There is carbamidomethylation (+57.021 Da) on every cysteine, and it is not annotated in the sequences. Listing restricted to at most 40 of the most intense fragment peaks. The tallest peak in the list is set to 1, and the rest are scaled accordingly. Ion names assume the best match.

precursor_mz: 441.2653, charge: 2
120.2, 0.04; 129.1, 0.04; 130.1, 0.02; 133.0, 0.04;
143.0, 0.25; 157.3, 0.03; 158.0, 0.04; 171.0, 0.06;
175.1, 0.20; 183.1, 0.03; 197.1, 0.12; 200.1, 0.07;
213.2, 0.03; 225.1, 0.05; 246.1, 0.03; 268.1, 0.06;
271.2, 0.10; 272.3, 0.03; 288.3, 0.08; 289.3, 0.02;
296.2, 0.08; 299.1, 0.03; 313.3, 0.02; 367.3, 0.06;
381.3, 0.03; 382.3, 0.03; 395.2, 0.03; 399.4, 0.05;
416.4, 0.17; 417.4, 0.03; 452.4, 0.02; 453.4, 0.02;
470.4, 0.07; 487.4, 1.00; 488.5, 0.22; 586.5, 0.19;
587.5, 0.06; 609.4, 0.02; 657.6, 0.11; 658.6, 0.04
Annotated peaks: 175.1 -> y1 +R; 288.3 -> y2 +L; 416.4 -> y3 +Q; 487.4 -> y4 +A; 586.5 -> y5 +V; 657.6 -> y6 +A; 225.1 -> b2 +[-17.0265]-QL; 296.2 -> b3 +A; 395.2 -> b4 +V; 271.2 -> y2-NH3; 399.4 -> y3-NH3; 470.4 -> y4-NH3; 197.1 -> a2; 268.1 -> a3; 417.4 -> y3 isotope; 488.5 -> y4 isotope; 587.5 -> y5 isotope; 658.6 -> y6 isotope
Best hit: [-17.0265]-QLAVAQLR (0.99)
Modified residues: cyclisation to pyroglutamate on the N-terminus
Error: +3.4 ppm
Matched intensity: 74%
Stretches of unproven order: Q1-L2

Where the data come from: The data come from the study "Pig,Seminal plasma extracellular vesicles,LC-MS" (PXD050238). Sample origin: Sus scrofa domesticus. Sample conditions: strain: Yorkshire; material: seminal plasma extracellular vesicles; extract: ultracentrifugation-isolated vesicles, urea lysis, FASP trypsin digest. Enzymatic digestion was performed using trypsin. Measured on Orbitrap Fusion (HCD). MS2 resolution: low (0.5 m/z tolerance).